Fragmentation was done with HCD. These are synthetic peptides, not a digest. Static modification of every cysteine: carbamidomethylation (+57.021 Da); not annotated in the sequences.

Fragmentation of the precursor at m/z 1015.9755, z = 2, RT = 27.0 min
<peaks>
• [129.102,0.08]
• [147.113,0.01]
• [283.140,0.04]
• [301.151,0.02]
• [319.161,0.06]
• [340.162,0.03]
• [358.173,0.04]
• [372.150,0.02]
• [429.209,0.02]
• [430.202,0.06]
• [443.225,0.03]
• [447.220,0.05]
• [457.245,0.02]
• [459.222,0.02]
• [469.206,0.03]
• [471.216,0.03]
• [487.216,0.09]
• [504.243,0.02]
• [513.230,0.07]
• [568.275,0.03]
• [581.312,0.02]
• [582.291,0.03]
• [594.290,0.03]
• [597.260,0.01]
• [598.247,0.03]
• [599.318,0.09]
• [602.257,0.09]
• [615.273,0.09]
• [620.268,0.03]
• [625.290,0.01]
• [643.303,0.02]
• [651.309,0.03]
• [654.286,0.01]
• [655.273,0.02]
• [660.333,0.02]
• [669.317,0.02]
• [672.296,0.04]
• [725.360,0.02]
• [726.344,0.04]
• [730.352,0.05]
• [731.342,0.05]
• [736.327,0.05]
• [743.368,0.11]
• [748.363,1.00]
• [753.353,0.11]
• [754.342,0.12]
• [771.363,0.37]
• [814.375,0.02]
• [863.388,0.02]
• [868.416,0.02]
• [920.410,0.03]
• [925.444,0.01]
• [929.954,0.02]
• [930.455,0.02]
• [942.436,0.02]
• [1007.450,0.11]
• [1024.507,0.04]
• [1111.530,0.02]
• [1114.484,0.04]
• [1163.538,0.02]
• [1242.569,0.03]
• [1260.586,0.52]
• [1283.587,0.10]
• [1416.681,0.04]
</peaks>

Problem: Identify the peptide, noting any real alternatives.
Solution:
  GDKGEQGVPGVSGDPGFQGDK | 0.99

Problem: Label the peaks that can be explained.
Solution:
* 147.113 = y1+
* 319.161 = y3+
* 447.220 = y4+
* 594.290 = y5+
* 651.309 = y6+
* 748.363 = y7+
* 863.388 = y8+
* 920.410 = y9+
* 1007.450 = y10+
* 1163.538 = y12+
* 1260.586 = y13+
* 1416.681 = y15+
* 929.954 = y19++
* 301.151 = b3+
* 358.173 = b4+
* 487.216 = b5+
* 615.273 = b6+
* 672.296 = b7+
* 771.363 = b8+
* 868.416 = b9+
* 925.444 = b10+
* 1024.507 = b11+
* 1111.530 = b12+
* 1283.587 = b14+
* 129.102 = y1-H2O+
* 429.209 = y4-H2O+
* 730.352 = y7-H2O+
* 731.342 = y7-NH3+
* 1242.569 = y13-H2O+
* 283.140 = b3-H2O+
* 340.162 = b4-H2O+
* 469.206 = b5-H2O+
* 597.260 = b6-H2O+
* 598.247 = b6-NH3+
* 654.286 = b7-H2O+
* 655.273 = b7-NH3+
* 753.353 = b8-H2O+
* 754.342 = b8-NH3+
* 504.243 = b11-NH3++
* 459.222 = a5+
* 743.368 = a8+
* 372.150 = internal GEQG
* 443.225 = internal KGEQ
* 513.230 = internal PGVSGD
* 602.257 = internal PGFQGD
* 930.455 = y19++ 13C

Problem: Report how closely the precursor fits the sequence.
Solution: We calculate m/z 1015.9743, so the error is +1.1 ppm.

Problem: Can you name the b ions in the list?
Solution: b3, b4, b5, b6, b7, b8, b9, b10, b11, b12 and b14.

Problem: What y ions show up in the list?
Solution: y1, y3, y4, y5, y6, y7, y8, y9, y10, y12, y13, y15 and y19.

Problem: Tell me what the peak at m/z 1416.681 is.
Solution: At m/z 1416.681 the ion is y15+, which denotes the last 15 residues (GVPGVSGDPGFQGDK), charge 1+.